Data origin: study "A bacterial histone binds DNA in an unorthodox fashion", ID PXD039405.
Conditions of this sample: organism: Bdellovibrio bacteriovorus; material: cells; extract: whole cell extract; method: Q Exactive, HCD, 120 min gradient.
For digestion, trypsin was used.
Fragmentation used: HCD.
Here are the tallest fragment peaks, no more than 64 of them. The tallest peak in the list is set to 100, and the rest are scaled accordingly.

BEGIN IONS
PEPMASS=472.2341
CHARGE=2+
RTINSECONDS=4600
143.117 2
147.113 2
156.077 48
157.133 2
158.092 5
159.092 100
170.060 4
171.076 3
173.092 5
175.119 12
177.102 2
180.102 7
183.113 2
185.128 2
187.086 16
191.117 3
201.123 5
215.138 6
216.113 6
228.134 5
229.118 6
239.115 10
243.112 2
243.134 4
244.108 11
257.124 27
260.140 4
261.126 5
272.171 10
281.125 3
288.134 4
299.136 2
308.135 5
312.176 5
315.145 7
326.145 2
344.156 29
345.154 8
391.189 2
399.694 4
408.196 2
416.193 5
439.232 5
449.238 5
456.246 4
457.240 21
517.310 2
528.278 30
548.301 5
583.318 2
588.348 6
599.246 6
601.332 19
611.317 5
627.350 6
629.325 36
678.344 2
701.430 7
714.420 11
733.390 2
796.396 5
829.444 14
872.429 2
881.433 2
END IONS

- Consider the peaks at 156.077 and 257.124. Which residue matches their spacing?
  Measured gap 101.047 versus residue mass 101.048: a match to threonine (T).

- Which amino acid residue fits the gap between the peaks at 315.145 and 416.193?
  A residue mass of 101.048, that of threonine (T), matches the observed gap of 101.048.

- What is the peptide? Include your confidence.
  AGWTALSTH - 99%

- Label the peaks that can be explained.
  {"y1": 156.077, "internal AL-CO": 157.133, "imm(W)": 159.092, "internal TA": 173.092, "internal LS-H2O": 183.113, "internal AL": 185.128, "internal LS": 201.123, "internal GW-CO": 216.113, "y2-H2O": 239.115, "internal GW": 244.108, "y2": 257.124, "internal WT-CO": 260.140, "internal WT": 288.134, "b3": 315.145, "y3-H2O": 326.145, "y3": 344.156, "internal GWT": 345.154, "b4": 416.193, "y4-H2O": 439.232, "y4": 457.240, "y5": 528.278, "y6-H2O": 611.317, "y6": 629.325, "y8": 872.429}

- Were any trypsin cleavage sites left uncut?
  No missed cleavages.

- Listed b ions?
  b3 and b4.

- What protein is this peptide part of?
  DOMON-like domain-containing protein (B9G79_06775, A0A1Z3N750, Bdellovibrio bacteriovorus), residues 169 to 177.